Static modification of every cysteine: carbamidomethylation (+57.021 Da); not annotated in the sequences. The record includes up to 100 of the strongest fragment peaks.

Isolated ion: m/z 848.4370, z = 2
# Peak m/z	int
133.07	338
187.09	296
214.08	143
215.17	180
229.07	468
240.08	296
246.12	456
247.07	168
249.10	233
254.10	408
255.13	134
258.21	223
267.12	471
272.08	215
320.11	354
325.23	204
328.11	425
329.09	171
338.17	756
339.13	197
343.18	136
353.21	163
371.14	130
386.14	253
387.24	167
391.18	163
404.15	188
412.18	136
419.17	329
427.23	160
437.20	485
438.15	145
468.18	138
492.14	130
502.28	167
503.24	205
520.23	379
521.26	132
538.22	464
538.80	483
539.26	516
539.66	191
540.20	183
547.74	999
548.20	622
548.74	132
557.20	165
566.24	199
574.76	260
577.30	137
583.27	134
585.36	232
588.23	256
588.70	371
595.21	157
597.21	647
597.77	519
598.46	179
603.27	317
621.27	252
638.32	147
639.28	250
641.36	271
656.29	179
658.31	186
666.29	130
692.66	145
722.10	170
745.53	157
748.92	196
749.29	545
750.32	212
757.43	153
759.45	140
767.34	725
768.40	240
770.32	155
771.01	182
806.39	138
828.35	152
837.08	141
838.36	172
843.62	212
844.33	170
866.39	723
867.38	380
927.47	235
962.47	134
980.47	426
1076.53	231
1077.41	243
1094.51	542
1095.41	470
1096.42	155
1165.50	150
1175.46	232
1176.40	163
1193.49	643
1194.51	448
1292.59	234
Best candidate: EHAVTTQVNNVVGTLN
Chance of being right: 99%
PTMs: none
Formula: C71H118N22O26
Theoretical neutral mass: 1694.8588 Da
Error: +0.4 ppm
Matched intensity: 46%
Cleavages seen: 13 of 15
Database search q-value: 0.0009
Termini: one end was not made by the enzyme
Order taken from the database: E1-H2, G13-T14
What each peak is: 547.74 (b10 2+) | 338.17 (b3) | 767.34 (b7) | 866.39 (b8) | 1193.49 (b11) | 749.29 (b7-H2O) | 1094.51 (b10) | 437.20 (b4) | 267.12 (b2) | 1095.41 (b10 isotope) | 538.22 (b5) | 246.12 (y2) | 1194.51 (b11 isotope) | 980.47 (b9) | 867.38 (b8 isotope) | 520.23 (b5-H2O) | 320.11 (b3-H2O) | 133.07 (y1) | 419.17 (b4-H2O) | 386.14 (y4-H2O) | 621.27 (b6-H2O) | 639.28 (b6) | 768.40 (b7 isotope) | 1292.59 (b12) | 249.10 (b2-H2O) | 1175.46 (b11-H2O) | 1076.53 (b10-H2O) | 503.24 (y5) | 404.15 (y4) | 1176.40 (b11-H2O isotope) | 438.15 (b4 isotope) | 962.47 (b9-H2O) | 521.26 (b5-H2O isotope)

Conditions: Organism(s): Trichodesmium erythraeum IMS101. The sample: strain: IMS101. Enzyme: trypsin. Run on Orbitrap Fusion. Fragment masses are of low resolution, good to about 0.5 m/z.